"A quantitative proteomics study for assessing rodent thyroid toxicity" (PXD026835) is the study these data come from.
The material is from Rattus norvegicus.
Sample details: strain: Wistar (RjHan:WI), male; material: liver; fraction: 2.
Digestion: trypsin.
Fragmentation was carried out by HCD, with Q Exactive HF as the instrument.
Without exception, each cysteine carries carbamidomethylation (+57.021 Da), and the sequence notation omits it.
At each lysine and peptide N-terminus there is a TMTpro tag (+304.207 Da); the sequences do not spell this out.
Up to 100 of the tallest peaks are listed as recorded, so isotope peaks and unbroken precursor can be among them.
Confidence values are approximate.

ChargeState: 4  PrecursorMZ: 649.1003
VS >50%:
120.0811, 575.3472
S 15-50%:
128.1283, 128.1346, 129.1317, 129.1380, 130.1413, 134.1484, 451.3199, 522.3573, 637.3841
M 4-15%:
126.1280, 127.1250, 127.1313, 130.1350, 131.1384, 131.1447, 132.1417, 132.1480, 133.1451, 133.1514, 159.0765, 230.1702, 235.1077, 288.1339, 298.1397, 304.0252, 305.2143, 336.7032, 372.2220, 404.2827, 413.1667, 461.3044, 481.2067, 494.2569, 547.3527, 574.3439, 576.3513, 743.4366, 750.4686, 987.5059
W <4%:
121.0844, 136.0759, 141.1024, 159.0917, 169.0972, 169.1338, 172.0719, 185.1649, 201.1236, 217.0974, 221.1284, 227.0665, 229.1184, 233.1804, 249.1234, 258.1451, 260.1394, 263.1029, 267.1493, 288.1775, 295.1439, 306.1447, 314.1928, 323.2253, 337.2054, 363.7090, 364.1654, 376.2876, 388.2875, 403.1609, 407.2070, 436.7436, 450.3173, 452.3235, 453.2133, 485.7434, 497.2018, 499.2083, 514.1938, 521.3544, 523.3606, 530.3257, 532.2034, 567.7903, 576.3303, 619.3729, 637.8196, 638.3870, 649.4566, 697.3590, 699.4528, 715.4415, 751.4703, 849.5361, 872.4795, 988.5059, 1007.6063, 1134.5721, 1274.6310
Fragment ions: 451.32 = y1 | 522.36 = y2 | 637.38 = y3 | 750.47 = y4 | 849.54 = y5 | 1007.61 = y7 | 404.28 = b1 | 461.30 = b2 | 575.35 = b3 | 743.44 = b5 | 872.48 = b6 | 987.51 = b7 | 1134.57 = b8 | 619.37 = y3-H2O | 1274.63 = b10-H2O | 376.29 = a1 | 547.35 = a3 | 715.44 = a5 | 141.10 = internal-PA-CO | 159.08 = internal-GT | 169.10 = internal-PA | 172.07 = internal-GN | 201.12 = internal-ID-CO | 217.10 = internal-FS-H2O | 221.13 = internal-TF-CO | 229.12 = internal-ID | 235.11 = internal-FS | 249.12 = internal-TF | 258.15 = internal-SAV | 263.10 = internal-DF | 267.15 = internal-FF-CO | 288.13 = internal-FGT-H2O | 295.14 = internal-FF | 298.14 = internal-PAE | 306.14 = internal-FGT | 413.17 = internal-PAED | 453.21 = internal-FGTF | 120.08 = imm. F | 305.21 = whole tag | 126.13 = reporter ion | 127.13 = reporter ion | 127.13 = reporter ion | 128.13 = reporter ion | 128.13 = reporter ion | 129.13 = reporter ion | 129.14 = reporter ion | 130.14 = reporter ion | 130.14 = reporter ion | 131.14 = reporter ion | 131.14 = reporter ion | 132.14 = reporter ion | 132.15 = reporter ion | 133.15 = reporter ion | 133.15 = reporter ion | 134.15 = reporter ion | 121.08 = imm. F 13C | 452.32 = y1 13C | 523.36 = y2 13C | 576.35 = b3 13C | 638.39 = y3 13C | 751.47 = y4 13C | 988.51 = b7 13C
Best candidate: VGNPAEDFGTFFSAVIDAK (confidence 99%)
Calculated mass: 2592.3721 Da; Precursor error: -0.0 ppm; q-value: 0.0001; Precursor neutral mass: 2592.372 Da